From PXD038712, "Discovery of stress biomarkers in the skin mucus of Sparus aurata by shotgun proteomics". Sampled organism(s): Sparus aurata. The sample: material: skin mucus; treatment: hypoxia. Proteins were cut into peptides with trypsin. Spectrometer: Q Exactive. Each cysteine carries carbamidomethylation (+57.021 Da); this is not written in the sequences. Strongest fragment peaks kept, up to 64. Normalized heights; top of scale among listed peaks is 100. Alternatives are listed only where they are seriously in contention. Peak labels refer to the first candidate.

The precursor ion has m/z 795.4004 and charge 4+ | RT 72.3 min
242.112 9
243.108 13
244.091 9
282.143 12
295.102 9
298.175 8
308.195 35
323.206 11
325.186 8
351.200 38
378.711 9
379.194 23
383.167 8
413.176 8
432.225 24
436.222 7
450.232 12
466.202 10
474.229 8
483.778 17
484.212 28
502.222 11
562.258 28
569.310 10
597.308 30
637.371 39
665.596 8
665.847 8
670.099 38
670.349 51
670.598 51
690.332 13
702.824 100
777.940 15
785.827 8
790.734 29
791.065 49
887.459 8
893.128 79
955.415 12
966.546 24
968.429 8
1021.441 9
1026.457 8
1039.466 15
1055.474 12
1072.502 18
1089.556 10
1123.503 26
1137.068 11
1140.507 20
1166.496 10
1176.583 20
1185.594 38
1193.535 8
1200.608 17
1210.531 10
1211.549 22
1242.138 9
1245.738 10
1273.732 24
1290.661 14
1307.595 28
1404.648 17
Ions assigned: y14++ (702.824); y27+++ (893.128); y24+++ 13C (791.065); y24++ (1185.594); int. PPL (308.195); y5 (597.308); y24+++ (790.734); y13 (1307.595); b7-H2O (484.212); y11++ (562.258); y11 (1123.503); int. PPSP (379.194); y24-H2O++ (1176.583); y14 (1404.648); y26++ (1290.661); int. AGGG (243.108); int. PPS (282.143); y9 (955.415); int. PPSPA (450.232); b7 (502.222); y23++ (1137.068); y12 (1210.531); int. GGE (244.091); b3-H2O (242.112); y25++ (1242.138); a7 (474.229); y10 (1026.457); b6-H2O (413.176)
Call: TSAGGGAPPLPPGRPGPPPLPPSPAGGEDHSTPR [90%]
Chemical formula: C139H216N42O44
Mass error: -7.2 ppm
Intensity explained: 53%
Bond coverage: 12 of 33
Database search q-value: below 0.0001
Source protein: WH2 domain-containing protein (wipf1b, A0A671U5D6)
Position in protein: 311-344
Organism: Sparus aurata